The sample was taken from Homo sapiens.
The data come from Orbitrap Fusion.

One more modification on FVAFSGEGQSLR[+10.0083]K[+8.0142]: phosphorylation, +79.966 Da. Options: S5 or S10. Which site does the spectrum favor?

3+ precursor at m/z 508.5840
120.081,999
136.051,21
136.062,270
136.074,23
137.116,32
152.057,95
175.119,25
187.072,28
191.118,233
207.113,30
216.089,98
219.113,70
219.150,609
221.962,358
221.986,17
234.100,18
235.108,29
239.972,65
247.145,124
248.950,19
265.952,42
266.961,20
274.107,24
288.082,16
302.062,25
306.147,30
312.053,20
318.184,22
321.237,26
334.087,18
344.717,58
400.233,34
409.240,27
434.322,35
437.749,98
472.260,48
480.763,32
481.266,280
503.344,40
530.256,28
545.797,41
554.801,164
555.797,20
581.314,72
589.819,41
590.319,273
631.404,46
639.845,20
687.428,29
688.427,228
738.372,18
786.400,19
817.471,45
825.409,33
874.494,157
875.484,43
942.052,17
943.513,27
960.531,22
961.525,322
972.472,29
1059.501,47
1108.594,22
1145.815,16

ion(s): y6 at 786.400 and y8 at 972.472 | fits: S10 | does not fit: S5. S10 is the modified position, so the peptide reads FVAFSGEGQS[+79.9663]LR[+10.0083]K[+8.0142].

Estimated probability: 99%
Fragment ions: 120.08: imm F | 137.12: y1-H2O | 187.07: internal GE | 191.12: internal AF-CO | 207.11: internal FS-CO | 219.11: internal AF | 219.15: a2 | 235.11: internal FS | 247.15: b2 | 274.11: internal SGE | 306.15: internal AFS | 318.18: b3 | 321.24: y2 | 344.72: y6-H3PO4 2+ | 409.24: y7-H3PO4 2+ | 434.32: y3 | 437.75: y8-H3PO4 2+ | 481.27: y9-H3PO4 2+ | 503.34: y4-H3PO4 | 530.26: y9 2+ | 554.80: y10-H3PO4 2+ | 590.32: y11-H3PO4 2+ | 631.40: y5-H3PO4 | 639.85: y12-H3PO4 2+ | 688.43: y6-H3PO4 | 786.40: y6 | 817.47: y7-H3PO4 | 874.49: y8-H3PO4 | 875.48: y8-H3PO4 isotope | 961.53: y9-H3PO4 | 972.47: y8 | 1059.50: y9 | 1108.59: y10-H3PO4